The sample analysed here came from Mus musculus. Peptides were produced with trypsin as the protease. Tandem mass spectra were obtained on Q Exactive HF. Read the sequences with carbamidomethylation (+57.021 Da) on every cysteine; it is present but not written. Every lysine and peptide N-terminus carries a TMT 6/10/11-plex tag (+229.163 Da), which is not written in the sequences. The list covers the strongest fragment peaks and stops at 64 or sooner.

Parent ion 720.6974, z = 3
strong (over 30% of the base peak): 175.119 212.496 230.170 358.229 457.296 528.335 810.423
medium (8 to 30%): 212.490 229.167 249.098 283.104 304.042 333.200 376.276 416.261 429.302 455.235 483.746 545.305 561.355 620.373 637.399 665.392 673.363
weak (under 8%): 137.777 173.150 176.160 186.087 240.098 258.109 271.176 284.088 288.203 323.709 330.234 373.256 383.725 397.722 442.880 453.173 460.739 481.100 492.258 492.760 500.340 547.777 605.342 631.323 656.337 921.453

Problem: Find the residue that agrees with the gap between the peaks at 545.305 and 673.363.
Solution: The observed gap, 128.058, agrees with the residue mass of glutamine (Q), 128.059.

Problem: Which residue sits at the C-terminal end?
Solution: R = arginine.

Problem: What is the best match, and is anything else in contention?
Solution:
1. QVAHEDGQQQHQEQLR: 0.99

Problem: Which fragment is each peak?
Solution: 175.119 is y1, 288.203 is y2, 416.261 is y3, 545.305 is y4, 673.363 is y5, 810.423 is y6, 358.229 is b1, 457.296 is b2, 528.335 is b3, 665.392 is b4, 333.200 is b4(2+), 397.722 is b5(2+), 455.235 is b6(2+), 483.746 is b7(2+), 547.777 is b8(2+), 271.176 is y2-NH3, 656.337 is y5-NH3, 921.453 is y7-NH3, 460.739 is y7-H2O(2+), 330.234 is a1, 429.302 is a2, 500.340 is a3, 637.399 is a4, 186.087 is internal GQ, 240.098 is internal QE-H2O, 258.109 is internal QE, 453.173 is internal AHED, 230.170 is whole tag

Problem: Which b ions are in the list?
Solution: b1, b2, b3, b4, b5, b6, b7 and b8.

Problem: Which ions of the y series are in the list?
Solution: y1, y2, y3, y4, y5 and y6.

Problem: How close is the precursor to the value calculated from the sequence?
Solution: The m/z should be 720.6963 in theory, so the error is +1.5 ppm.